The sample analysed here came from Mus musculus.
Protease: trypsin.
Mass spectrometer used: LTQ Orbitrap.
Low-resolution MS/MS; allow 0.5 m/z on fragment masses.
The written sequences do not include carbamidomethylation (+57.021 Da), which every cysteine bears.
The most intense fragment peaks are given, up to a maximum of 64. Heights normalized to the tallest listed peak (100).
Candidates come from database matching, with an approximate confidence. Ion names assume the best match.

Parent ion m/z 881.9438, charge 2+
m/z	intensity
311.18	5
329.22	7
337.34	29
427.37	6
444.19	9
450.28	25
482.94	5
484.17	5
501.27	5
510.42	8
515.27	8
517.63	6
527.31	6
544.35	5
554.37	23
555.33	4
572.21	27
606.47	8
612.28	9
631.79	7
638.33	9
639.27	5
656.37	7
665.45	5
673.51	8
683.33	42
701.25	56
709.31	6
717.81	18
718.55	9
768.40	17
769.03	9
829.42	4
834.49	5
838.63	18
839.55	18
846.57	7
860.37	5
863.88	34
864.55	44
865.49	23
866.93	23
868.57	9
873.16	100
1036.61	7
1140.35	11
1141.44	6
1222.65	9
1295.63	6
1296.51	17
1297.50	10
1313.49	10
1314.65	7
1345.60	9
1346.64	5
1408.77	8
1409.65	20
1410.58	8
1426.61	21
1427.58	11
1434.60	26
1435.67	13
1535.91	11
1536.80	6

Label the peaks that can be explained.
ion	m/z
y3	337.34
y4	450.28
y6	606.47
y8	834.49
y10	1036.61
y12	1222.65
y12++	612.28
y14	1434.60
y14++	717.81
y15	1535.91
y15++	768.40
b3	329.22
b13	1313.49
b14	1426.61
b3-H2O	311.18
b7-H2O	709.31
b11-NH3	1140.35
b13-H2O	1295.63
b13-NH3	1296.51
b14-H2O	1408.77
b14-NH3	1409.65
precursor-H2O++	873.16
b11-NH3 isotope	1141.44
b13-NH3 isotope	1297.50
b13 isotope	1314.65
b14-NH3 isotope	1410.58
b14 isotope	1427.58
y14 isotope	1435.67
y15 isotope	1536.80

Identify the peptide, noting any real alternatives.
* QVTPDGESDEVGVIPSK[Label:13C(6)], probability 0.99

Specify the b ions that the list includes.
b3, b13 and b14.

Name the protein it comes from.
Disks large homolog 1 (Dlg1, Q811D0), residues 628 to 644.

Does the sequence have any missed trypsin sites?
None were missed.